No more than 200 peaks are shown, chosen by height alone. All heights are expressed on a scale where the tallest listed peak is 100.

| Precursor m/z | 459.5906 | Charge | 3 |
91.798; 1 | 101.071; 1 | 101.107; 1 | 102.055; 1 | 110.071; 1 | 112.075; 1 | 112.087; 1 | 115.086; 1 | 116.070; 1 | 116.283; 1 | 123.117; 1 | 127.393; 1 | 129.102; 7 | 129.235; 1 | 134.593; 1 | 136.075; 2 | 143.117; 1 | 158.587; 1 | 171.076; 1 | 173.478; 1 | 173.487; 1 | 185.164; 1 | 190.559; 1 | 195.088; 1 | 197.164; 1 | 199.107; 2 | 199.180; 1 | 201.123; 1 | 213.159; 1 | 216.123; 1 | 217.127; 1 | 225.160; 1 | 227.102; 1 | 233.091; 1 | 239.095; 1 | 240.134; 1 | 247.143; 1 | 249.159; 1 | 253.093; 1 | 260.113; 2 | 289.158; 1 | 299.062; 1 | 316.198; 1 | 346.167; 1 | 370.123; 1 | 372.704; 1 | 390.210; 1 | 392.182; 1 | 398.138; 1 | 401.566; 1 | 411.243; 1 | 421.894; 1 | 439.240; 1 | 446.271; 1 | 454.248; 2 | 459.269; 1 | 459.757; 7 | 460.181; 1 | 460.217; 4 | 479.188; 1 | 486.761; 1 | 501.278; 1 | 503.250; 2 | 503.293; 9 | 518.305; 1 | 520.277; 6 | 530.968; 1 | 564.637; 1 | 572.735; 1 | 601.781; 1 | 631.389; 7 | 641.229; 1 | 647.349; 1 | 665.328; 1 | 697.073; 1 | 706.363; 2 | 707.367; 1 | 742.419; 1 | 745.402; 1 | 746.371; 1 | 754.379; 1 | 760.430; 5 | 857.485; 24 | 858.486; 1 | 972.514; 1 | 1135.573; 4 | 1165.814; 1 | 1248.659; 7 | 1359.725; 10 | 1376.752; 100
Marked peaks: a1 = 101.107, imm(E) = 102.055, imm(R-NH3) = 112.087, imm(Y) = 136.075, y2-H2O = 201.123, b2-NH3 = 225.160, y6++ = 316.198, internal LYD = 392.182, y4 = 446.271, y9++ = 486.761, b4-NH3 = 503.250, y5 = 503.293, b4 = 520.277, y6 = 631.389, y7-H2O = 742.419, b6 = 746.371, y7 = 760.430, y8 = 857.485, y8 isotope = 858.486, y9 = 972.514, y10 = 1135.573, y11 = 1248.659, precursor = 1376.752
Ranked matches:
- KLYDPEKGARSL - confident
Modifications: none | Molecular formula: C61H101N17O19 | Error: +2.9 ppm | Explained intensity: 72% | Backbone bonds with an ion: 8 of 11 | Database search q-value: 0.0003 | Protein match: E3 ubiquitin-protein ligase Praja-1 (PJA1, Q8NG27) | Location: 150-161 | Species: Homo sapiens | Precursor neutral mass: 1375.750 Da | Order not fixed by the main ion series: A9-L12

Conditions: The sample comes from Homo sapiens. These peptides were analyzed without prior protease digestion. Recorded on Orbitrap Fusion.